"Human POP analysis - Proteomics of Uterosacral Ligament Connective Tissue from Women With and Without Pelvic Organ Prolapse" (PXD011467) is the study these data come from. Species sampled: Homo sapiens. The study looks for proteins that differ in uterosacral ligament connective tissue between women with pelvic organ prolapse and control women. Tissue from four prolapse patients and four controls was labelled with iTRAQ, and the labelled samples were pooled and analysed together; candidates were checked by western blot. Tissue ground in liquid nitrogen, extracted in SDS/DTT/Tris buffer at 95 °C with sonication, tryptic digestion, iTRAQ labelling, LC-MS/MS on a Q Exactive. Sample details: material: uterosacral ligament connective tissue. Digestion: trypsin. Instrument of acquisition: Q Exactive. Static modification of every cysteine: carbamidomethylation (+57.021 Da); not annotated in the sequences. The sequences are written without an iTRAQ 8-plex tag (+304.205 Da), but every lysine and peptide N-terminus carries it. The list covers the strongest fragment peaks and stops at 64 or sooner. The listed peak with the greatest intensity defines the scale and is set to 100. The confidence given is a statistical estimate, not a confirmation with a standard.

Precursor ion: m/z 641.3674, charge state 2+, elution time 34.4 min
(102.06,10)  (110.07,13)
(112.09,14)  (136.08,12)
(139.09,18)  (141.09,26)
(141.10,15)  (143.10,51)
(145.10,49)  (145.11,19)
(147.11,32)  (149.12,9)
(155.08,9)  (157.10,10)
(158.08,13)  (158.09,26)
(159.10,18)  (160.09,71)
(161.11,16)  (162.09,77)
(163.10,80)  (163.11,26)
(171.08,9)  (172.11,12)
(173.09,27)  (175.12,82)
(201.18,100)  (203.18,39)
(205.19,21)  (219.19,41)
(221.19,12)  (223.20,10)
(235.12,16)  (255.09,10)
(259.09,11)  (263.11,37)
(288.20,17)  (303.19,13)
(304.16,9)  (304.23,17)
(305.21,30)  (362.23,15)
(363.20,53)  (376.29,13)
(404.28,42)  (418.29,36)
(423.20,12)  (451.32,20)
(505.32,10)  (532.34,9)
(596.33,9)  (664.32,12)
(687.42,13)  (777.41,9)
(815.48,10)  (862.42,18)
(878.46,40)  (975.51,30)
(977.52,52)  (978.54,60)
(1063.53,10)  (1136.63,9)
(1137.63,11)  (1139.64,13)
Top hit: VTISVDTSR
Assignment confidence: almost certain
Could also be: nothing close
Formula: C47[13C]7H96N15[15N]O19
Calculated mass: 1280.7243 Da
Mass error: -3.1 ppm
Bonds covered: 5 of 8
Protein: Immunoglobulin delta heavy chain (P0DOX3)
Protein's organism: Homo sapiens
Neutral mass: 1280.720 Da
Annotation:
y1 175.12
y3 363.20
b1 404.28
y8 878.46
y1-NH3 158.09
imm. R-NH3 112.09
a1 376.29
b4-H2O 687.42
y6 664.32
b2 505.32
y7 777.41